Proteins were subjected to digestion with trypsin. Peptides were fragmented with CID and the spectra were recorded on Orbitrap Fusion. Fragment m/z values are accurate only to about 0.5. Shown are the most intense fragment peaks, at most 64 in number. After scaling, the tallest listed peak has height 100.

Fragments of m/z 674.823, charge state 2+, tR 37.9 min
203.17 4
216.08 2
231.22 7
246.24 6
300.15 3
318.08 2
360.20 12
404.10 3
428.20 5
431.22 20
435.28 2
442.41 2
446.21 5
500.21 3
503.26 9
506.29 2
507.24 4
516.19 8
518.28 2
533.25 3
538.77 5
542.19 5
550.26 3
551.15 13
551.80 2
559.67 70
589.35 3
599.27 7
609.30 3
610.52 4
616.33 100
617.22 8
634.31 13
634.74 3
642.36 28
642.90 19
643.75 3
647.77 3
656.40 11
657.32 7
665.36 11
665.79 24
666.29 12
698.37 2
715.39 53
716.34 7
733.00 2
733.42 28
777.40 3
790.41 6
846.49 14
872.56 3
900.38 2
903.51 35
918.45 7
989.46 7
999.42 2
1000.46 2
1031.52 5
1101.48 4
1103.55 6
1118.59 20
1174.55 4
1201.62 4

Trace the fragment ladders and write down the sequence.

The uncharged mass of the precursor at m/z 674.823 (2+) is 1347.631 Da.

y series (read from the C-terminus; start 19.018, water plus a proton):
y2 246.24: +227.22 = a mass that would fit A + R, or K/Q + V, or L/I + N
y3 360.20: +113.96 = N
y4 431.22: +71.02 = A
y6 616.33: +185.11 = a mass that would fit A + N, or G + K/Q
y7 715.39: +99.06 = V
y8 846.49: +131.10 = M
y9 903.51: +57.02 = G
y10 1031.52: +128.01 = K/Q
y11 1118.59: +87.07 = S
Subtract the last y ion from the whole peptide (MH+): 230.05 = a mass that would fit D + D, or E + T, or M + V

b series, read from the N-terminus, starting from a proton (1.007):
b2 231.22: +230.21 = a mass that would fit D + D, or E + T, or M + V
b4 446.21: +214.99 = a mass that would fit K/Q + S, or N + T
b5 503.26: +57.05 = G
b6 634.31: +131.05 = M
b7 733.42: +99.11 = V
b8 790.41: +56.99 = G
b9 918.45: +128.04 = K/Q
b10 989.46: +71.01 = A
b11 1103.55: +114.09 = N
b12 1174.55: +71.00 = A
From the end of the b ladder to the whole peptide (MH+, less water): 156.08 = R

Partial sequence: <gap 230.21>S(K/Q)GMVG(K/Q)ANAR.

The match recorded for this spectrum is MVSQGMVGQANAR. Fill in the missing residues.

230.21 = MV (calculated 230.109)
Peptide mass: 1347.639 Da (calculated).

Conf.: firm
Assignments: a2 = 203.17; b2 = 231.22; y2 = 246.24; b3-18 = 300.15; y3 = 360.20; b4-18 = 428.20; y4 = 431.22; b4 = 446.21; b5 = 503.26; y10(2+) = 516.19; y11(2+) = 559.67; y6-17 = 599.27; y12(2+) = 609.30; y6 = 616.33; b6 = 634.31; precursor-18(2+) = 665.79; y7-17 = 698.37; y7 = 715.39; b7 = 733.42; b8 = 790.41; y8 = 846.49; b9-18 = 900.38; y9 = 903.51; b9 = 918.45; b10 = 989.46; y10 = 1031.52; y11-17 = 1101.48; b11 = 1103.55; y11 = 1118.59; b12 = 1174.55